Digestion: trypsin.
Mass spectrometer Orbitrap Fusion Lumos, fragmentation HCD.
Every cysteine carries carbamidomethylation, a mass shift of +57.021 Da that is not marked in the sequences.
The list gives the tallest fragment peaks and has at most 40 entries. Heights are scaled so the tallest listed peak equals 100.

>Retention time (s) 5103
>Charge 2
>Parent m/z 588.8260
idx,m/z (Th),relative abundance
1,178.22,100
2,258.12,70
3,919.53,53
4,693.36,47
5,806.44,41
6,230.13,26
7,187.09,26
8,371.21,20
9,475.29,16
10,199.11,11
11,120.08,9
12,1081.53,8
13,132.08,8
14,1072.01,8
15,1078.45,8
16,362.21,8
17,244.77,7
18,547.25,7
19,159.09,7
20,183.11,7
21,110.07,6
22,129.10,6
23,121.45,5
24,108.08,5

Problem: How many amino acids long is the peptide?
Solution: 10 residues.

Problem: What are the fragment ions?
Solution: 362.21 (y_3 +QSK), 475.29 (y_4 +I), 693.36 (y_6 +SM), 806.44 (y_7 +L), 919.53 (y_8 +L), 258.12 (b_2 +AW), 371.21 (b_3 +L), 129.10 (y_1-H2O), 230.13 (a_2), 159.09 (Imm-W)

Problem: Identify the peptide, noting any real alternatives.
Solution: AWLLSMIQSK - very high, 99%